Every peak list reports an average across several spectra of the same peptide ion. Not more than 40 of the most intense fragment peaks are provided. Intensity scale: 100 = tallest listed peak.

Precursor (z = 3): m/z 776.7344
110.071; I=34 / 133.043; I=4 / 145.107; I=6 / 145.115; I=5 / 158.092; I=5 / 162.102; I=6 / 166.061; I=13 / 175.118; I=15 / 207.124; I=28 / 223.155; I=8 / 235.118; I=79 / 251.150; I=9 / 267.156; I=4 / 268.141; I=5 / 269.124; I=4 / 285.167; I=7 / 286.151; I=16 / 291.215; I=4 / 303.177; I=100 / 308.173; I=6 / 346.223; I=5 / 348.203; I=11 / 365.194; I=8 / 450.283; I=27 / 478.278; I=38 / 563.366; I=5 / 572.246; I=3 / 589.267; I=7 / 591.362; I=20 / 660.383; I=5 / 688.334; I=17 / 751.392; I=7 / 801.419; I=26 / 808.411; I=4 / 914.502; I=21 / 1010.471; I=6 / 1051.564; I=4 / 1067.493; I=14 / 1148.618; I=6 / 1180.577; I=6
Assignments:
175.12 y1
303.18 y2
589.27 y5
688.33 y6
801.42 y7
914.50 y8
1051.56 y9
1148.62 y10
308.17 b1
365.19 b2
478.28 b3
591.36 b4
751.39 b5
808.41 b6
1010.47 b8
1067.49 b9
1180.58 b10
158.09 y1-NH3
285.17 y2-H2O
286.15 y2-NH3
572.25 y5-NH3
450.28 a3
563.37 a4
207.12 PH-CO internal
223.16 HL-CO internal
235.12 PH internal
251.15 HL internal
348.20 LPH internal
110.07 immonium H
133.04 immonium C(cam)
145.11 whole tag
Ranking:
1) (itraq4)-YGLLC(cam)GSDGLPHLIVNGDQR (0.99)
PTMs: an iTRAQ 4-plex tag on the N-terminus and carbamidomethylation on C5
Formula: C98[13C]3H162N29[15N]O31S
Monoisotopic mass: 2327.1814 Da
Intensity explained: 91%
Bonds covered: 16 of 19
Species: Arabidopsis thaliana
Stretches of unproven order: S7-D8, N16-D18

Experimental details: Species of origin: Arabidopsis thaliana. Peptides were fragmented with HCD.